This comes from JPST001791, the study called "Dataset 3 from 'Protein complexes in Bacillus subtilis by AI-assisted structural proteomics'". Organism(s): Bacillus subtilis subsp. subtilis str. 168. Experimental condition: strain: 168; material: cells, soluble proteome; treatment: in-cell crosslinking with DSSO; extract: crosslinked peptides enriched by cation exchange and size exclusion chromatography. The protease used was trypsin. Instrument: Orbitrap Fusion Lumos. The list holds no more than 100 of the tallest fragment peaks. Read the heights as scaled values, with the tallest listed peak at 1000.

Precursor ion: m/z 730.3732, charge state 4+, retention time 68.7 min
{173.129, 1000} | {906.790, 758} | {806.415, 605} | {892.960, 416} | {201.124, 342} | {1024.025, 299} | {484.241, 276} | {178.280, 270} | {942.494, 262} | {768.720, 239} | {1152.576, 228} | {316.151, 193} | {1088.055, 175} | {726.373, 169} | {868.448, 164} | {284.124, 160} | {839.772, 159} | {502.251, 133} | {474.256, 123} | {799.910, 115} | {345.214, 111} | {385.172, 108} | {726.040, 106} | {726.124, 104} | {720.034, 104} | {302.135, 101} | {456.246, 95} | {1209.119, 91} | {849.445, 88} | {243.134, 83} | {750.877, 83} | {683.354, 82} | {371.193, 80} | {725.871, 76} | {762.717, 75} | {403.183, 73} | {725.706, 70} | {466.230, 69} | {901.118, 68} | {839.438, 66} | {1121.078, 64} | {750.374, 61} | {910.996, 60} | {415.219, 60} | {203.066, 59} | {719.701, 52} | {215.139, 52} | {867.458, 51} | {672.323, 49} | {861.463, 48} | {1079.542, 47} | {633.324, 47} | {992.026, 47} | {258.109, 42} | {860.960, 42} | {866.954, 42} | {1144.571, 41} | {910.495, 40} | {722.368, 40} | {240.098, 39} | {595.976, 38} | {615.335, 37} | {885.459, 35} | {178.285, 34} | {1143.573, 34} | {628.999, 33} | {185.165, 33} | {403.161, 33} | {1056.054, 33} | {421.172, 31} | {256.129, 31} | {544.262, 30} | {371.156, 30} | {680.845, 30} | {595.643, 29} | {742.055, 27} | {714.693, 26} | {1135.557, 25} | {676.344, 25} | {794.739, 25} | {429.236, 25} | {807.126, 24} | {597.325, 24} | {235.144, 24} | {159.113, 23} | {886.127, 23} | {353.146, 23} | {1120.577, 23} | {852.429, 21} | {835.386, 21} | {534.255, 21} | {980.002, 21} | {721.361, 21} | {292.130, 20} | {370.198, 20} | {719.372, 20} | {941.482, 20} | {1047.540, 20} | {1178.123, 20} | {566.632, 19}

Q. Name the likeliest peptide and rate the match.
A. SIDSVIEQYVSVVRPM[+15.9949]HNQFVEPTK
Probability: 0.99
Alternative assignments: none close

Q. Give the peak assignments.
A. a2 (173.13), y23+++ (906.79), y20+++ (806.42), y15++ (892.96), b2 (201.12), y17++ (1024.03), b5-H2O (484.24), y16++ (942.49), y19+++ (768.72), y19++ (1152.58), b3 (316.15), y18++ (1088.06), b7-H2O (726.37), y22+++ (868.45), internal DSV-H2O (284.12), y21+++ M+1 (839.77), b5 (502.25), y4 (474.26), y13++ (799.91), y3 (345.21), b4-H2O (385.17), y18+++ M+1 (726.04), precursor-NH3++++ (726.12), internal DSV (302.14), y4-H2O (456.25), y20++ (1209.12), y14++ (849.45), internal IE (243.13), y12++ M+1 (750.88), internal IEQ (371.19), precursor-H2O++++ (725.87), b4 (403.18), y18+++ (725.71), y21+++ (839.44), y12++ (750.37), y16-CH4SO++ M+1 (911.00), internal IDSV (415.22), internal DS (203.07), internal IE-CO (215.14), y11++ (672.32), y15-CH4SO++ M+1 (861.46), y18-NH3++ (1079.54), y17-CH4SO++ (992.03), internal EQ (258.11), y15-CH4SO++ (860.96), y16-CH4SO++ (910.50), internal EQ-H2O (240.10), y15+++ M+1 (595.98), b6 (615.34), y19-H2O++ (1143.57), internal EQY-H2O (403.16), y18-CH4SO++ (1056.05), internal EQY (421.17), y15+++ (595.64), internal SVIE (429.24), b6-H2O (597.33), y19-CH4SO++ (1120.58), internal IEQY (534.26), internal QY (292.13), y14+++ (566.63)

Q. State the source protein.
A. Uridine kinase (udk, O32033), residues 153 to 177.

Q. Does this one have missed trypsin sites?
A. No missed sites.

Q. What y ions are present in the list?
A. y3, y4, y11, y12, y13, y14, y15, y16, y17, y18, y19, y20, y21, y22 and y23.

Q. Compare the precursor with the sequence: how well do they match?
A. Calculated m/z: 730.3734; error: -0.2 ppm.